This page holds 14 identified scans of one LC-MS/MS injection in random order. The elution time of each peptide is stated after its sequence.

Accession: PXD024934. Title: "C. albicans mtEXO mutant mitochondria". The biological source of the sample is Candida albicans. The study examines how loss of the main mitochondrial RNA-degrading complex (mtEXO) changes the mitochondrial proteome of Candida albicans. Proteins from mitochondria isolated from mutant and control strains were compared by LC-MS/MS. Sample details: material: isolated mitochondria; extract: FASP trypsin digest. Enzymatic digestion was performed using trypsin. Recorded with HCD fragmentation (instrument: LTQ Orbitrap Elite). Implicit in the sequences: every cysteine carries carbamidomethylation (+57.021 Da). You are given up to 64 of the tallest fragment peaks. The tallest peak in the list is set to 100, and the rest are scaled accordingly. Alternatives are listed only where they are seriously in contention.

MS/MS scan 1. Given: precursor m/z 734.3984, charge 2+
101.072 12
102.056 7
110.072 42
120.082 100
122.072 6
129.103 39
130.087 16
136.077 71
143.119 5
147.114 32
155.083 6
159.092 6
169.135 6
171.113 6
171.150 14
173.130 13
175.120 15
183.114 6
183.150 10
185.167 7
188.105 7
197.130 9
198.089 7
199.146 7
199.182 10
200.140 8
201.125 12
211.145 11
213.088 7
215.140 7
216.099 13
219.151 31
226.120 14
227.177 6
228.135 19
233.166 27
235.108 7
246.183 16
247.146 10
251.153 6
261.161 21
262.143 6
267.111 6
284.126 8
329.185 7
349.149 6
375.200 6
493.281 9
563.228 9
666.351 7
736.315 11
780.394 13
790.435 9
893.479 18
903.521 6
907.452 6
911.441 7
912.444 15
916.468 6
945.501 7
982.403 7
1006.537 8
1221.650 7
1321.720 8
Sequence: VFNTLINYQIDK (firm)
Marked peaks: 101.072 immonium Q | 120.082 immonium F | 129.103 y1-18 | 130.087 y1-17 | 136.077 immonium Y | 147.114 y1 | 219.151 a2 | 247.146 b2 | 262.143 y2 | 329.185 internal-NTL | 666.351 y5 | 780.394 y6 | 893.479 y7 | 1221.650 y10
Recorded at 100.2 min

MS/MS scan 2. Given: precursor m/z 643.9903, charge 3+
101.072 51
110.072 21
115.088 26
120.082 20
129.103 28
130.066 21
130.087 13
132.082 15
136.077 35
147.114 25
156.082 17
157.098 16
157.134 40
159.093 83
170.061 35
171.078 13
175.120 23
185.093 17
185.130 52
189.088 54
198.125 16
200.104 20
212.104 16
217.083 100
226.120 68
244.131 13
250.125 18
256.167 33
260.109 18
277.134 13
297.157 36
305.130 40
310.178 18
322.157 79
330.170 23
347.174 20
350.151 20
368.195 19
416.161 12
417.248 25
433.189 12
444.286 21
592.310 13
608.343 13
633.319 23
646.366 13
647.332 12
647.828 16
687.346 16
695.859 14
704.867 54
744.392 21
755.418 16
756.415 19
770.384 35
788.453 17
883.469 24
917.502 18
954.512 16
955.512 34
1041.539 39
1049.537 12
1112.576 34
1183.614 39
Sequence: WYTAPQAAGTIHTDLER (firm)
Marked peaks: 101.072 immonium Q | 110.072 immonium H | 136.077 immonium Y | 159.093 immonium W | 175.120 y1 | 200.104 internal-AAG | 297.157 internal-APQ | 322.157 a2 | 330.170 internal-TDL | 350.151 b2 | 368.195 internal-APQA | 417.248 y3 | 433.189 b3-18 | 592.310 y11(2+) | 633.319 y5 | 647.332 y12-18(2+) | 647.828 y12-17(2+) | 695.859 y13-18(2+) | 704.867 y13(2+) | 770.384 y6 | 883.469 y7 | 1041.539 y9 | 1112.576 y10 | 1183.614 y11
Recorded at 80.4 min

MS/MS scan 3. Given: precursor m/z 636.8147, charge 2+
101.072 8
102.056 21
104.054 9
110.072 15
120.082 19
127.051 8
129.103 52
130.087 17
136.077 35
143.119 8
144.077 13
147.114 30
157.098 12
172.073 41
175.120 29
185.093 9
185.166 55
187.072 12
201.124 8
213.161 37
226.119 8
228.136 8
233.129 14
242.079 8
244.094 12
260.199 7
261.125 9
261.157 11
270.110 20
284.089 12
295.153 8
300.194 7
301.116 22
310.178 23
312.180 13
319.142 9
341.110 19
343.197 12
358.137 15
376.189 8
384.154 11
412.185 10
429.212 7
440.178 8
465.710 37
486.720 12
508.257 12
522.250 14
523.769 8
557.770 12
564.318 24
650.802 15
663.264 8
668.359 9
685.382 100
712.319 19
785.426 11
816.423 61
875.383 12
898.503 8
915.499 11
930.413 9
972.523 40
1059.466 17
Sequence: NGEGVMPYLHR (firm)
Marked peaks: 102.056 immonium E | 104.054 immonium M | 110.072 immonium H | 129.103 internal-GV-28 | 136.077 immonium Y | 144.077 a2 | 157.098 internal-GV | 172.073 b2 | 175.120 y1 | 187.072 internal-GE | 233.129 internal-PY-28 | 244.094 internal-GEG | 261.125 internal-PY | 284.089 b3-17 | 295.153 y2-17 | 301.116 b3 | 312.180 y2 | 341.110 b4-17 | 343.197 y5(2+) | 358.137 b4 | 440.178 b5-17 | 668.359 y5-17 | 685.382 y5 | 816.423 y6 | 915.499 y7 | 972.523 y8
Further peaks fit a co-eluting peptide: VLSPYSAEDYK (2+), giving 147.114 y1 | 213.161 b2 | 300.194 b3 | 310.178 y2 | 712.319 y6 | 875.383 y7 | 1059.466 y9
Recorded at 56.8 min

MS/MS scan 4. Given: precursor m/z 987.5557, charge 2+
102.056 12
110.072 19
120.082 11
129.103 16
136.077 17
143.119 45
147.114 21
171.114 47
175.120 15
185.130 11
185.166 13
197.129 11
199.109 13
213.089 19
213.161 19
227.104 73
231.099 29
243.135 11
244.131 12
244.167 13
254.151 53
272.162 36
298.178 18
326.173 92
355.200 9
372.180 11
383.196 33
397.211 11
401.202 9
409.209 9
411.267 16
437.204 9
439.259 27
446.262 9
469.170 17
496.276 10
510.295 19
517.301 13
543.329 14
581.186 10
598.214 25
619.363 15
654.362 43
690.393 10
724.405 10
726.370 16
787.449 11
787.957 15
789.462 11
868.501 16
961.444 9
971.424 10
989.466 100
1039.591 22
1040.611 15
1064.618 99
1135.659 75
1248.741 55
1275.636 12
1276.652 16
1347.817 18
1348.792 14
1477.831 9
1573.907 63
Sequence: GITEPEVIAPVTIHAGIEK (firm)
Marked peaks: 102.056 immonium E | 110.072 immonium H | 129.103 y1-18 | 143.119 a2 | 147.114 y1 | 171.114 b2 | 185.130 internal-IA | 185.166 internal-VI-28 | 197.129 internal-PV | 199.109 internal-EP-28 | 213.089 internal-TE-18 | 213.161 internal-VI | 227.104 internal-EP | 231.099 internal-TE | 243.135 internal-IE | 244.167 a3 | 254.151 b3-18 | 272.162 b3 | 298.178 internal-PVT | 326.173 internal-PEV | 383.196 b4-18 | 401.202 b4 | 439.259 internal-PEVI | 446.262 y4 | 510.295 internal-PEVIA | 517.301 y5 | 619.363 internal-PVTIHA | 654.362 y6 | 726.370 b7 | 787.449 y15(2+) | 787.957 y15(2+) isotope | 868.501 y8 | 1064.618 y10 | 1135.659 y11 | 1248.741 y12 | 1347.817 y13 | 1573.907 y15
Recorded at 93.2 min

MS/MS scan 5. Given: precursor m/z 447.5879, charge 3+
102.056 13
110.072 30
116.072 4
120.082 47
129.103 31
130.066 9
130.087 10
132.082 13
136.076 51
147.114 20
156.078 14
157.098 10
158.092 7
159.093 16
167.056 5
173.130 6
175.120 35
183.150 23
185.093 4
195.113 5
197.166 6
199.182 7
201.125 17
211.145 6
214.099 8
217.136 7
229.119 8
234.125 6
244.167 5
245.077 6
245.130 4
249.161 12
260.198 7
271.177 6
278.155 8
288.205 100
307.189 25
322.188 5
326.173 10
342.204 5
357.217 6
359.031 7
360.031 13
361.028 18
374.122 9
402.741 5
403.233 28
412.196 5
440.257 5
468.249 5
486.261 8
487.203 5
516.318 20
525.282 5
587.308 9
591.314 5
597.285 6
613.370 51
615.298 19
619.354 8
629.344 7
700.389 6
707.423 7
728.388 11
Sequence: KLDEELPIDLR (firm)
Marked peaks: 102.056 immonium E | 158.092 y1-17 | 175.120 y1 | 271.177 y2-17 | 288.205 y2 | 307.189 y5(2+) | 326.173 internal-PID | 342.204 internal-IDL | 357.217 b3 | 374.122 internal-DEE | 403.233 y3 | 468.249 b4-18 | 486.261 b4 | 487.203 internal-LDEE | 516.318 y4 | 587.308 a5 | 613.370 y5 | 615.298 b5 | 700.389 a6 | 728.388 b6
Recorded at 84.1 min

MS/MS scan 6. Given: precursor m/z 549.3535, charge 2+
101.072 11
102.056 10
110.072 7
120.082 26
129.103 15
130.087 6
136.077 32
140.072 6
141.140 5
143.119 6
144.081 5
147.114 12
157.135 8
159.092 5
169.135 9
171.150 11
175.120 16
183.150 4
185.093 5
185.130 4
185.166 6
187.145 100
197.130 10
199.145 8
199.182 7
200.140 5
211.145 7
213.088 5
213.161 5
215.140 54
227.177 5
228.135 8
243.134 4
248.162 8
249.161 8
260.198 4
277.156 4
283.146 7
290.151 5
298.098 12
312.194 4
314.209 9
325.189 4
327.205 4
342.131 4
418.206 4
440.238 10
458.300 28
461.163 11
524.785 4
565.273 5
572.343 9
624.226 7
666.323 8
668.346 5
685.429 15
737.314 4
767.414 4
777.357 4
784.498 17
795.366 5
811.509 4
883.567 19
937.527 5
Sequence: TLVVLNPLTK (firm)
Marked peaks: 129.103 y1-18 | 130.087 y1-17 | 147.114 y1 | 171.150 internal-VV-28 | 183.150 internal-PL-28 | 185.166 internal-LV-28 | 187.145 a2 | 197.130 b2-18 | 199.145 internal-VV | 200.140 internal-LN-28 | 211.145 internal-PL | 213.161 internal-LV | 215.140 b2 | 228.135 internal-LN | 248.162 y2 | 312.194 internal-PLT | 314.209 b3 | 325.189 internal-LNP | 327.205 internal-VLN | 458.300 y4 | 572.343 y5 | 685.429 y6 | 784.498 y7 | 883.567 y8
Recorded at 92.7 min

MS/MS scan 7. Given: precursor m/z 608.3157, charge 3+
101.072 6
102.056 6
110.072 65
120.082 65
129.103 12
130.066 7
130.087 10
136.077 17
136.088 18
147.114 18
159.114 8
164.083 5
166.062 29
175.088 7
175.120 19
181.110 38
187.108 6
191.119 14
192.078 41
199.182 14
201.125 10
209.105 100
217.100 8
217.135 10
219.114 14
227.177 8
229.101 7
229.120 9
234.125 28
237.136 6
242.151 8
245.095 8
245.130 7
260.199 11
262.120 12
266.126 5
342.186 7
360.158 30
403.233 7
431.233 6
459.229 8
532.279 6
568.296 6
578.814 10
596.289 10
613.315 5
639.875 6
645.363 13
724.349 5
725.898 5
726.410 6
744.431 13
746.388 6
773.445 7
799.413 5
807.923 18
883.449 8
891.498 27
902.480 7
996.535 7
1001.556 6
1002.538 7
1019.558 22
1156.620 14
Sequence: AHPFDVHQFVLEVER (firm)
Marked peaks: 101.072 immonium Q | 102.056 immonium E | 110.072 immonium H | 120.082 immonium F | 175.120 y1 | 181.110 a2 | 201.125 internal-EV-28 | 209.105 b2 | 217.135 internal-PF-28 | 229.120 internal-EV | 237.136 internal-VH | 245.130 internal-PF | 266.126 internal-HQ | 360.158 internal-PFD | 403.233 y3 | 459.229 internal-PFDV | 532.279 y4 | 578.814 y9(2+) | 596.289 internal-PFDVH | 645.363 y5 | 724.349 internal-PFDVHQ | 744.431 y6 | 799.413 y13-17(2+) | 807.923 y13(2+) | 891.498 y7 | 1001.556 y8-18 | 1002.538 y8-17 | 1019.558 y8 | 1156.620 y9
Recorded at 108.9 min

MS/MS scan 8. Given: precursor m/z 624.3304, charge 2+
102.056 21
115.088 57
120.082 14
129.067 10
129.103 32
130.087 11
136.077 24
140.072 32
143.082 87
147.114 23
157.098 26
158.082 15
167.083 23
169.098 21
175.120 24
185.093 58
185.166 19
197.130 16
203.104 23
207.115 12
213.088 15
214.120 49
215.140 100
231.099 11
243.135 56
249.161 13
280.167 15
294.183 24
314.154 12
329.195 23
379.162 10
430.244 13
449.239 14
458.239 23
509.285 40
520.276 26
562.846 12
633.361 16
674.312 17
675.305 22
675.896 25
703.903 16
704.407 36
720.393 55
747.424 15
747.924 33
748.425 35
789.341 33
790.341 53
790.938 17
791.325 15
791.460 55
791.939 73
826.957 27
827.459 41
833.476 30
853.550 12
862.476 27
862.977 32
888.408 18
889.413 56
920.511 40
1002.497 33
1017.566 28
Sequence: ETPSLSLANSTK (firm)
Marked peaks: 102.056 a1 | 129.103 y1-18 | 130.087 y1-17 | 147.114 y1 | 203.104 a2 | 213.088 b2-18 | 231.099 b2 | 449.239 y4 | 509.285 y10(2+) | 520.276 y5 | 633.361 y6 | 720.393 y7 | 833.476 y8 | 920.511 y9 | 1017.566 y10
Recorded at 54.0 min

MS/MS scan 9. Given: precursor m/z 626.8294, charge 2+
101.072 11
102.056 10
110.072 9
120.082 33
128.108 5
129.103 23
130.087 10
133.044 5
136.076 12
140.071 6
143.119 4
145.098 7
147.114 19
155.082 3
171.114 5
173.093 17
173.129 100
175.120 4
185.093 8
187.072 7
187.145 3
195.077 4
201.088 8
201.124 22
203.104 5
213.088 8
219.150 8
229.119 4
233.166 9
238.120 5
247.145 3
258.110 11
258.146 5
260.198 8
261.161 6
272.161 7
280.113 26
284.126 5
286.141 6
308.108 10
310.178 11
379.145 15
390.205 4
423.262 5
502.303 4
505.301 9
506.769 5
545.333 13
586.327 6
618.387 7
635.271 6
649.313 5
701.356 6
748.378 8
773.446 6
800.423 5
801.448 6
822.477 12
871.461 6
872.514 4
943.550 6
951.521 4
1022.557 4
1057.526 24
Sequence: ETAEGFLGTTVK (firm)
Marked peaks: 102.056 a1 | 120.082 immonium F | 129.103 y1-18 | 130.087 y1-17 | 147.114 y1 | 203.104 a2 | 213.088 b2-18 | 258.110 internal-AEG | 272.161 internal-LGT | 284.126 b3-18 | 505.301 y5 | 618.387 y6 | 635.271 b6 | 822.477 y8 | 951.521 y9 | 1022.557 y10
Recorded at 74.3 min

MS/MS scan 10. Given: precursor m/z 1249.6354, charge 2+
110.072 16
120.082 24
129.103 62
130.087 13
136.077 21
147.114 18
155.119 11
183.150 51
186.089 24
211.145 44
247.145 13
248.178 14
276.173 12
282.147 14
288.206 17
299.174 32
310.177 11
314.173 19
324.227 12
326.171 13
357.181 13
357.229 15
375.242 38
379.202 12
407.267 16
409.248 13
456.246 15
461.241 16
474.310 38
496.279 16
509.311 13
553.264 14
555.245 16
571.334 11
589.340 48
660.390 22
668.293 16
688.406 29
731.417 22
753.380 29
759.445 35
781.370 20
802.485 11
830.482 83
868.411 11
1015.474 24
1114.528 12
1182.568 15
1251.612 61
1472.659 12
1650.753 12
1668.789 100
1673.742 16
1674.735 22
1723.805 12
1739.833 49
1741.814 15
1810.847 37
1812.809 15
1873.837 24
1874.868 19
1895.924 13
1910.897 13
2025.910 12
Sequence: KFVVDVAAPVENDVFDQESYVK (firm)
Marked peaks: 120.082 immonium F | 129.103 y1-18 | 130.087 y1-17 | 136.077 immonium Y | 147.114 y1 | 247.145 internal-FV | 248.178 a2 | 276.173 b2 | 314.173 internal-VVD | 326.171 internal-PVE | 357.181 internal-DVAA | 357.229 b3-18 | 375.242 b3 | 409.248 y3 | 461.241 internal-FVVD | 474.310 b4 | 496.279 y4 | 555.245 internal-PVEND | 571.334 b5-18 | 589.340 b5 | 688.406 b6 | 753.380 y6 | 759.445 b7 | 802.485 a8 | 830.482 b8 | 868.411 y7 | 1015.474 y8 | 1472.659 y12 | 1650.753 y14-18 | 1668.789 y14 | 1739.833 y15 | 1810.847 y16
Recorded at 117.2 min

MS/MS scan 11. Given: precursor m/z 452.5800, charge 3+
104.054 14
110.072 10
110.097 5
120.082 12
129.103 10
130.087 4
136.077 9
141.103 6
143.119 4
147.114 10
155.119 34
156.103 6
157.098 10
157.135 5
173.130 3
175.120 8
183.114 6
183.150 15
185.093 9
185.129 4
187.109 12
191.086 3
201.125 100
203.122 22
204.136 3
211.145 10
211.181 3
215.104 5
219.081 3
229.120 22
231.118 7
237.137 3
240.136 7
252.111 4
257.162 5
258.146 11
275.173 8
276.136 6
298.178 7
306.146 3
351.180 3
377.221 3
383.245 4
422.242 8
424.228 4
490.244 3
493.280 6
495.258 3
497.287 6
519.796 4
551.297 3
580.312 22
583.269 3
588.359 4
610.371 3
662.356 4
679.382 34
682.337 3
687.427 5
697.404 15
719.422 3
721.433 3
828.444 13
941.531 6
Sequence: VMSPLMSINHVK (firm)
Marked peaks: 104.054 immonium M | 110.072 immonium H | 129.103 y1-18 | 130.087 y1-17 | 147.114 y1 | 203.122 a2 | 231.118 b2 | 298.178 internal-SPL | 351.180 internal-NHV | 383.245 y3 | 497.287 y4 | 519.796 y9(2+) | 610.371 y5 | 697.404 y6 | 828.444 y7 | 941.531 y8
Recorded at 68.1 min

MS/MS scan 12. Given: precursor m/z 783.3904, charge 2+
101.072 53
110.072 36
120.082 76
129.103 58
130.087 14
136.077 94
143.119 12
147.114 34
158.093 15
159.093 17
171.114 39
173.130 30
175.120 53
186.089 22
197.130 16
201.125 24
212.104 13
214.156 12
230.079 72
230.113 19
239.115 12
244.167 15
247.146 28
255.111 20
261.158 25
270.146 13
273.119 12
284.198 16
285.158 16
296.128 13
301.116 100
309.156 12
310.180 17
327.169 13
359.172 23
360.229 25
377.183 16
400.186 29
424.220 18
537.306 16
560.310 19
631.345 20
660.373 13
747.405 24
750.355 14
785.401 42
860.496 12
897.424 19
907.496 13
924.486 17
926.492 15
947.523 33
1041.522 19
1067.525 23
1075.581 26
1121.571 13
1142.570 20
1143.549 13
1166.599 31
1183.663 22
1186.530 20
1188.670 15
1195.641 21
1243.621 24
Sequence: NDAVVCYLAGGALDK (firm)
Marked peaks: 129.103 y1-18 | 130.087 y1-17 | 136.077 immonium Y | 147.114 y1 | 186.089 internal-AGG | 230.079 b2 | 273.119 a3 | 301.116 b3 | 400.186 b4 | 560.310 y6 | 631.345 y7 | 907.496 y9 | 1067.525 y10 | 1166.599 y11
Further peaks fit a co-eluting peptide: FTQLQSLSSGDILR (2+), giving 175.120 y1 | 377.183 b3 | 660.373 y6 | 747.405 y7 | 860.496 y8 | 947.523 y9 | 1075.581 y10 | 1188.670 y11
Recorded at 102.4 min

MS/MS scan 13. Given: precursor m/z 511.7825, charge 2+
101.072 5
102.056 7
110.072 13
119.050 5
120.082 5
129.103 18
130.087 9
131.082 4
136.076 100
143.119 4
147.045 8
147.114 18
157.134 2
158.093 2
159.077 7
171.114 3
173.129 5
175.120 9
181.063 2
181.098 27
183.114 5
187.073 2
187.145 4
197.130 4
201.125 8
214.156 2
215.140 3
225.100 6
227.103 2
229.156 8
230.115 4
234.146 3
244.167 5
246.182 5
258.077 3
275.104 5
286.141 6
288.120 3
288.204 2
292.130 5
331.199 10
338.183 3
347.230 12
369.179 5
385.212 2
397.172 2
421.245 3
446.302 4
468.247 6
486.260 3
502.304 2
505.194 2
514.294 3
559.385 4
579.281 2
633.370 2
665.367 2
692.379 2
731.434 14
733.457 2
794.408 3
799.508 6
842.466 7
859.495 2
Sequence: YQGDLVTVK (firm)
Marked peaks: 101.072 immonium Q | 129.103 y1-18 | 130.087 y1-17 | 136.076 immonium Y | 147.114 y1 | 173.129 internal-VT-28 | 183.114 internal-VT-18 | 201.125 internal-VT | 215.140 y4-17(2+) | 229.156 y2-17 | 246.182 y2 | 275.104 b2-17 | 286.141 internal-GDL | 292.130 b2 | 347.230 y3 | 385.212 internal-GDLV | 421.245 y8-18(2+) | 446.302 y4 | 559.385 y5 | 731.434 y7 | 842.466 y8-17 | 859.495 y8
Recorded at 46.4 min

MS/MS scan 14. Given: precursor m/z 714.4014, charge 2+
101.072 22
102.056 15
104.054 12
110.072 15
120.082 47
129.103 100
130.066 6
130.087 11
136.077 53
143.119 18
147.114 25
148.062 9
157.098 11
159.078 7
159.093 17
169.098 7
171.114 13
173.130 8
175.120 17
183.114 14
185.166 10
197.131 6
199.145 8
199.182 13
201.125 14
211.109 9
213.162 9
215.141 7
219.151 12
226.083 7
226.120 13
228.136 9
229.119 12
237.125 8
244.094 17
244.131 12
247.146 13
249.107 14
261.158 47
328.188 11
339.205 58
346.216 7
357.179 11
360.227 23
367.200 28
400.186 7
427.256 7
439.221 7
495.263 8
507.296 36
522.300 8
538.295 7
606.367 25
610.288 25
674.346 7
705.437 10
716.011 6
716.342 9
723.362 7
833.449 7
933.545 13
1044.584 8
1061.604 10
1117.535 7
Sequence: [Gln->pyro-Glu]-QVGVQDLVVFVNK (firm)
Marked peaks: 101.072 immonium Q | 120.082 immonium F | 129.103 y1-18 | 130.087 y1-17 | 147.114 y1 | 183.114 a2 | 211.109 b2 | 244.131 y2-17 | 261.158 y2 | 328.188 internal-DLV | 339.205 a4 | 346.216 internal-VVF | 357.179 internal-QDL | 360.227 y3 | 367.200 b4 | 400.186 internal-GVQD | 427.256 internal-DLVV | 495.263 b5 | 507.296 y4 | 522.300 y9-18(2+) | 606.367 y5 | 610.288 b6 | 705.437 y6 | 933.545 y8 | 1044.584 y9-17 | 1061.604 y9
Recorded at 151.8 min